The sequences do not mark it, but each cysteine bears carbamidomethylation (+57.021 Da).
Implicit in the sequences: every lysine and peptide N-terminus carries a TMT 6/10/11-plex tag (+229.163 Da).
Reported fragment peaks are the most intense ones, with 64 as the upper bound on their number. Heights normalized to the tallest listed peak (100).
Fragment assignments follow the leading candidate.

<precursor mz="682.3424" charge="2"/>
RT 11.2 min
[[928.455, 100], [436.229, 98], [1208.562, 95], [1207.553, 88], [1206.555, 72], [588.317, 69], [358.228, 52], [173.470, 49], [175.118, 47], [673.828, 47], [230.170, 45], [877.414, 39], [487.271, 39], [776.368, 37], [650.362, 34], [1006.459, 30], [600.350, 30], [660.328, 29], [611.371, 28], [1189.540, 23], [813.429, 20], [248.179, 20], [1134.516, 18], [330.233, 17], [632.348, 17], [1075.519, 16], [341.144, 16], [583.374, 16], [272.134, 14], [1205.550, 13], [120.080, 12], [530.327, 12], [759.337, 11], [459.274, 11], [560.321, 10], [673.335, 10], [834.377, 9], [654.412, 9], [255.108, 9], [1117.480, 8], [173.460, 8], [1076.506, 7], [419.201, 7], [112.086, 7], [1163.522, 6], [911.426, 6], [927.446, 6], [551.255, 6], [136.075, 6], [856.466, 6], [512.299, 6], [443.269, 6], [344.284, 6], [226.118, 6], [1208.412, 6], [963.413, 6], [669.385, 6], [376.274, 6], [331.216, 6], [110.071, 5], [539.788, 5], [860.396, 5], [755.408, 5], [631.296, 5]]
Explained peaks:
Imm-R-NH3 112.086
Imm-F 120.080
y1+ 175.118
int PQ 226.118
intact tag 230.170
y2-NH3+ 272.134
a1+ 330.233
int PQD 341.144
b1+ 358.228
y3-NH3+ 419.201
y3+ 436.229
a2+ 459.274
b2+ 487.271
y4+ 551.255
a3+ 560.321
b3+ 588.317
prec-H2O++ 673.335
prec-NH3++ 673.828
y6-NH3+ 759.337
y6+ 776.368
b5+ 813.429
y7+ 877.414
b6-NH3+ 911.426
b6+ 928.455
y8+ 1006.459
b7+ 1075.519
Peptide: QETPQDFNR (confidence 0.99)
PTMs: only the fixed ones; Theoretical neutral mass: 1362.6731 Da; Precursor mass error: -2.1 ppm; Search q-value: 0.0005; Protein: Non-specific serine/threonine protein kinase (CTHT_0029300, G0S842); Position in protein: 2894-2902; Measured neutral mass: 1362.670 Da

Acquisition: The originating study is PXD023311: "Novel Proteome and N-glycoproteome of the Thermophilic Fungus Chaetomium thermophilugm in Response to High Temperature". Biological source: Thermochaetoides thermophila. Experimental condition: strain: CGMCC 3.17990; material: mycelium; medium: CCM medium; time: 3 days growth; temperature: 30, 50 and 55 °C mixed in one TMT set; fraction: 2. The sample was digested using trypsin. MS2 spectra: HCD, acquired on Q Exactive Plus.